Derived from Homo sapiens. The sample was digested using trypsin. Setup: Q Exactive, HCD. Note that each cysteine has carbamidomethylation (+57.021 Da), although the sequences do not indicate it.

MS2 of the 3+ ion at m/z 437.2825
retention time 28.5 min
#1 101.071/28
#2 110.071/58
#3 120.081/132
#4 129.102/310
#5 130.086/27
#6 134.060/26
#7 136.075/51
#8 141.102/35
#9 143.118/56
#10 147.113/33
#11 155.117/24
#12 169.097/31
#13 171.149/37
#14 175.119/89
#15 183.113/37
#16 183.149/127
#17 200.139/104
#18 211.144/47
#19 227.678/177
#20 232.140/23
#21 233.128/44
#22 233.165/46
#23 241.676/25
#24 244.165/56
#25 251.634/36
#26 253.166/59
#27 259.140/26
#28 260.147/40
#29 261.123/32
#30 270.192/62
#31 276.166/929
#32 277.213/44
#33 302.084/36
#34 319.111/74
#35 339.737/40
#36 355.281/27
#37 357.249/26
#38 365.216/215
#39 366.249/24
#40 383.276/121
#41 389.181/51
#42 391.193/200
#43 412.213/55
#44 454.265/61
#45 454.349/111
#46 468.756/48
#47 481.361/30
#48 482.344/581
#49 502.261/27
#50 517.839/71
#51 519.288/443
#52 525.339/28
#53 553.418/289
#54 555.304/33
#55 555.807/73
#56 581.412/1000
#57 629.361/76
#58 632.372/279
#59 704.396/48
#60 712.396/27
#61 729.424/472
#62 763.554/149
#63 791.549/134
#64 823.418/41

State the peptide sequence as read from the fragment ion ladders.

For the precursor at m/z 437.2825 in charge state 3+, the neutral mass is 1308.826 Da.

From a start of water plus a proton (19.018), the y ions read from the C-terminal end:
y1 175.119: +156.101 = R
y2 276.166: +101.047 = T
y3 391.193: +115.027 = D
y4 519.288: +128.095 = K
y5 632.372: +113.084 = L/I
y6 729.424: +97.052 = P
The whole peptide (MH+) lies 580.41 above the last y ion, matching unidentified residues

b ions in order from the N-terminus, measured from a proton (1.007):
b2 270.192: +269.185 = a gap that could be L/I + R
b3 383.276: +113.084 = L/I
b4 482.344: +99.068 = V
b5 581.412: +99.068 = V
b7 791.549: +210.137 = a gap that could be L/I + P

What the steps support is [269.185]LVVPLKDTR; they leave the rest open. I and L are not distinguished.

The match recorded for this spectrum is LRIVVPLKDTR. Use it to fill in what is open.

The gap of 269.185 is LR, calculated 269.185.
Total: 1308.824 Da calculated, 1308.826 Da from the precursor.

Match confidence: 0.99
Peak annotations:
| m/z | ion |
|---|---|
| 175.119 | y_1 |
| 183.149 | internal PL-CO |
| 211.144 | internal PL |
| 233.165 | b_4-NH3^2 |
| 241.676 | b_4^2 |
| 251.634 | y_4-NH3^2 |
| 253.166 | b_2-NH3 |
| 259.140 | y_2-NH3 |
| 260.147 | y_4^2 |
| 270.192 | b_2 |
| 276.166 | y_2 |
| 339.737 | b_6^2 |
| 355.281 | a_3 |
| 365.216 | y_6^2 |
| 366.249 | b_3-NH3 |
| 383.276 | b_3 |
| 391.193 | y_3 |
| 454.265 | internal PLKD |
| 454.349 | a_4 |
| 482.344 | b_4 |
| 502.261 | y_4-NH3 |
| 517.839 | b_9^2 |
| 519.288 | y_4 |
| 553.418 | a_5 |
| 581.412 | b_5 |
| 632.372 | y_5 |
| 712.396 | y_6-NH3 |
| 729.424 | y_6 |
| 763.554 | a_7 |
| 791.549 | b_7 |